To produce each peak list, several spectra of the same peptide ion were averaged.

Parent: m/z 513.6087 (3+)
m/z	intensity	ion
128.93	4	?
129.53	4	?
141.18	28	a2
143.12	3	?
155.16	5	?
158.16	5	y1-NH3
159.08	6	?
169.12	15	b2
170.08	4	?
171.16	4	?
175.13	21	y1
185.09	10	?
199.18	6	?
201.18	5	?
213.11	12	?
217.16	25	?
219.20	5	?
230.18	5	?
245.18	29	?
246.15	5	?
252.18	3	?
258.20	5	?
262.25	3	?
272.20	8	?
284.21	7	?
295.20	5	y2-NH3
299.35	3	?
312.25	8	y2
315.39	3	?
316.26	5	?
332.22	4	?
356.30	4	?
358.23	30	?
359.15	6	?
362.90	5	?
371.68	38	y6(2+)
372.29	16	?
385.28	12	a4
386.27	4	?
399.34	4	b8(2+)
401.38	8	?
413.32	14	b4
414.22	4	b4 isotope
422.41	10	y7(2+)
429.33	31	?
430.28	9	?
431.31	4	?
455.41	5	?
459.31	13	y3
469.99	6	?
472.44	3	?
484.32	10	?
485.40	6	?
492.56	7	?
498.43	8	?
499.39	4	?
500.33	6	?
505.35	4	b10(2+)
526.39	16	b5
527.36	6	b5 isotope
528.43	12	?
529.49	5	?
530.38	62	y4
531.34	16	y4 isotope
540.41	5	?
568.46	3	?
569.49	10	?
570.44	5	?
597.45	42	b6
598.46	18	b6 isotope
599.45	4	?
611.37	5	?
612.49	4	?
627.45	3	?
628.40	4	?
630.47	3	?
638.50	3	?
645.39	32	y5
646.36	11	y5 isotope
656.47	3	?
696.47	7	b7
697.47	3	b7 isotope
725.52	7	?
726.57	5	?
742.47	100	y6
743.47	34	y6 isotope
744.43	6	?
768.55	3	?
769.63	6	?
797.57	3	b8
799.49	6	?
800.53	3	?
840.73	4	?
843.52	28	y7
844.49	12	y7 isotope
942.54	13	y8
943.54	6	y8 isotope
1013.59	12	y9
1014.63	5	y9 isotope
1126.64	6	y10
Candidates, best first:
1) PAPFLAVTPDAFHR, firm, 99%
Mods: none | Bond coverage: 11 of 13

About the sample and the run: Derived from Zea mays. The data were collected using HCD fragmentation. Expect fragment mass errors of up to 0.5 m/z.